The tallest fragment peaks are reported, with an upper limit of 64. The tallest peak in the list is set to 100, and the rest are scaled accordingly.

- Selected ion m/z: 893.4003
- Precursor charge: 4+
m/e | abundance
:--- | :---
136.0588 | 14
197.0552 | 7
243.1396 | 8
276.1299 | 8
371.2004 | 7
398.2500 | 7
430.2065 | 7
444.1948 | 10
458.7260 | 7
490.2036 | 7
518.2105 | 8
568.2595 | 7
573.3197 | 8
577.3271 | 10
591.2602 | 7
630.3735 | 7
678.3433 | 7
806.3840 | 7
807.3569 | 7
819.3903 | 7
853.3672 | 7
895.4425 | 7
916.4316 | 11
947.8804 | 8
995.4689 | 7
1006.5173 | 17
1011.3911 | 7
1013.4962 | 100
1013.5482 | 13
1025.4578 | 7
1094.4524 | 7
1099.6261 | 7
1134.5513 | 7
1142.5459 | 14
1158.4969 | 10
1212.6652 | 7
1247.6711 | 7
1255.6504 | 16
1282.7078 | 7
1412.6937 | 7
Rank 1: QEWQEENTLHEWDEGEFQLEPPLDTEEGR
Assignment confidence: probable, 90%
Elemental formula: C155H220N40O58 | Monoisotopic mass: 3569.5495 Da | Error: +6.3 ppm | Intensity explained: 43% | Backbone bonds with an ion: 7 of 28 | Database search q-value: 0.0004 | Protein match: Acidic protein MsyB (msyB, P25738) | Position in protein: 87-115 | Species: Escherichia coli | Order not shown by the fragments: Q1-W3, Q4-L9, H10-F17, Q18-L19, L23-R29
Assignments:
- b3, 444.1948
- y8++, 458.7260
- y7, 819.3903
- y8, 916.4316
- b15-NH3++, 947.8804
- y9-H2O, 995.4689
- y9, 1013.4962
- b17++, 1094.4524
- y10, 1142.5459
- b9, 1158.4969

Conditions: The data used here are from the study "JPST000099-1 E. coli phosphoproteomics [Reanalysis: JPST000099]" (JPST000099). The sample comes from Escherichia coli. The sample: extract: phosphopeptide enrichment. Cleaved with trypsin. The mass spectrometer was TripleTOF 5600.